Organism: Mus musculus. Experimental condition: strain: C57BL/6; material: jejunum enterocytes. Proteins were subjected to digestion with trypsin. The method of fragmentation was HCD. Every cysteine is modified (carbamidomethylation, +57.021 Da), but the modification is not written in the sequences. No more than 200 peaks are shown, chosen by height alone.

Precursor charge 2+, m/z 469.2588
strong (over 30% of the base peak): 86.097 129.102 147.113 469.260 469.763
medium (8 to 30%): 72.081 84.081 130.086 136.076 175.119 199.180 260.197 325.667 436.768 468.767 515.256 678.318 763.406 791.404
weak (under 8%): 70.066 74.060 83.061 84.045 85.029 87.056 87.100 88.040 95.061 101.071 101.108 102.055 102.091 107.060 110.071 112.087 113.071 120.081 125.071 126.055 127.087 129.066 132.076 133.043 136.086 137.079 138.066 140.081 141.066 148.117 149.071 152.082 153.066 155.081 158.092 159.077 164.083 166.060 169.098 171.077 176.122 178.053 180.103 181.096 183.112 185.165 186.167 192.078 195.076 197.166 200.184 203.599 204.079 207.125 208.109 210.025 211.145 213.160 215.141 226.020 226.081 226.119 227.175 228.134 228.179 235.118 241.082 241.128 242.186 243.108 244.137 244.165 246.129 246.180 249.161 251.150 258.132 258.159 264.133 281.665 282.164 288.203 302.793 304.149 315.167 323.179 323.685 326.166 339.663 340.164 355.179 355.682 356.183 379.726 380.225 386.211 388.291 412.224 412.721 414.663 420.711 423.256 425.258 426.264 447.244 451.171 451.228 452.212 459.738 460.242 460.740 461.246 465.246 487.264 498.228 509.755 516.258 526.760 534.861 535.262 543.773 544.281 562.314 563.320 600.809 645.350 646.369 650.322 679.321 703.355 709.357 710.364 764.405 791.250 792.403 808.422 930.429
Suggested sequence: TRQEYLK 90%
Precursor mass error: +0.2 ppm | Explained intensity: 61% | Bond coverage: 5 of 6 | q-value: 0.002 | Residues whose order the peaks leave open: T1-R2
What each peak is: a1+ at 74.060; E-H2O immonium at 84.045; K-NH3 immonium at 84.081; L/I immonium at 86.097; L/I immonium 13C at 87.100; Q immonium at 101.071; K immonium at 101.108; E immonium at 102.055; R-NH3 immonium at 112.087; y1-H2O+ at 129.102; y1-NH3+ at 130.086; Y immonium at 136.076; Y immonium 13C at 137.079; y1+ at 147.113; y1+ 13C at 148.117; b2-NH3+ at 241.128; y2-H2O+ at 242.186; b4++ at 258.132; b2+ at 258.159; y2+ at 260.197; b5++ at 339.663; b5++ 13C at 340.164; b3+ at 386.211; y3+ at 423.256; parent++ at 469.260; parent++ 13C at 469.763; a4+ at 487.264; b4-NH3+ at 498.228; b4+ at 515.256; b4+ 13C at 516.258; a5+ at 650.322; b5+ at 678.318; b5+ 13C at 679.321; a6+ at 763.406; a6+ 13C at 764.405; b6+ at 791.404; b6+ 13C at 792.403